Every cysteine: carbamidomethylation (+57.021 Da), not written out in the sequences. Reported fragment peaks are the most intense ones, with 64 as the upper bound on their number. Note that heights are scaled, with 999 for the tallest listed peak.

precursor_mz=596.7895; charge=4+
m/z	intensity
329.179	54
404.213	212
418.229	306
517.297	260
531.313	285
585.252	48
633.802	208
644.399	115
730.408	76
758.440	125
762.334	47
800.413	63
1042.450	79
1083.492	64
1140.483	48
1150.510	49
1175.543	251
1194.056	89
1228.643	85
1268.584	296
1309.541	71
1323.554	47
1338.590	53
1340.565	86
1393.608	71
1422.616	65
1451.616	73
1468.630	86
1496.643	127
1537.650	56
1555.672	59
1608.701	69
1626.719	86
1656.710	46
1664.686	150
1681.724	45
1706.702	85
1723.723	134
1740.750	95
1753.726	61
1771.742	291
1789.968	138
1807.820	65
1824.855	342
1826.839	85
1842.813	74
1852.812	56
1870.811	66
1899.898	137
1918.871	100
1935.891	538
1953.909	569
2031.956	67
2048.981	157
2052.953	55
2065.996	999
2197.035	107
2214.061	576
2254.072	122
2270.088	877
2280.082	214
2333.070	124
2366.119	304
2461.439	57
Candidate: NGFIQSLKDDPSQSANLLAEAK with a calcium ion in place of two protons (+37.947 Da) (unlocalised) 90%
Precursor neutral mass: 2383.129 Da
Peak labels: 418.23 y4; 531.31 y5; 644.40 y6; 758.44 y7; 1228.64 y12; 1496.64 y14; 1824.86 y17; 2066.00 y19; 2270.09 y21; 1340.57 b12; 1468.63 b13; 1555.67 b14; 1626.72 b15; 1740.75 b16; 329.18 y3-H2O; 1807.82 y17-NH3; 1935.89 y18-NH3; 2048.98 y19-NH3; 1323.55 b12-NH3; 1451.62 b13-NH3; 1537.65 b14-H2O; 1608.70 b15-H2O; 1723.72 b16-NH3

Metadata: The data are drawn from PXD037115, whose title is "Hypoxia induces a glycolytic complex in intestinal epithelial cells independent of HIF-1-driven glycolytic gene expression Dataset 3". The sample was sourced from Homo sapiens. Experimental condition: strain: Caco-2; material: cells. The peptides come from proteins digested with trypsin. Acquisition was done on Q Exactive. Note that fragments of known charge are reported as if singly charged.